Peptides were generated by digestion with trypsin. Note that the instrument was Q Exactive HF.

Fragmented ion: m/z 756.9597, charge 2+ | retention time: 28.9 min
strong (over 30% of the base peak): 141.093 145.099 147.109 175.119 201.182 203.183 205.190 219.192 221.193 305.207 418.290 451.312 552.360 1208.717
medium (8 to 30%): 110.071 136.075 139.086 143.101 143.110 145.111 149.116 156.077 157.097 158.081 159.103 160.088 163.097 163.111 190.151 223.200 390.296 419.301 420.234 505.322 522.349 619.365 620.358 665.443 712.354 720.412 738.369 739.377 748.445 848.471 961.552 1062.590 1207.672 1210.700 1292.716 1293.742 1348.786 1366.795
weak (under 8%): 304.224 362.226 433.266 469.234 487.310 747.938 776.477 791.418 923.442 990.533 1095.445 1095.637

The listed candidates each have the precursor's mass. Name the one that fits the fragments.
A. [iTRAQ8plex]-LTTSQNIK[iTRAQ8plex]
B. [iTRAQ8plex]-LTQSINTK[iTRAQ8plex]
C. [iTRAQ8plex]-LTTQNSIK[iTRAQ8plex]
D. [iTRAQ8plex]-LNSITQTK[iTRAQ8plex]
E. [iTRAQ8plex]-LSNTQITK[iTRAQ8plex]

E - [iTRAQ8plex]-LSNTQITK[iTRAQ8plex]. For the b and y ions, the match counts are 4 for A, 6 for B, 5 for C, 7 for D and 10 for E.

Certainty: high
Peak identities: tag ion = 305.207, a1 = 390.296, b1 = 418.290, y1 = 451.312, b2-18 = 487.310, b2 = 505.322, y2 = 552.360, b3 = 619.365, y3 = 665.443, b4 = 720.412, p-17^2 = 748.445, y4-17 = 776.477, b5 = 848.471, b6 = 961.552, b7 = 1062.590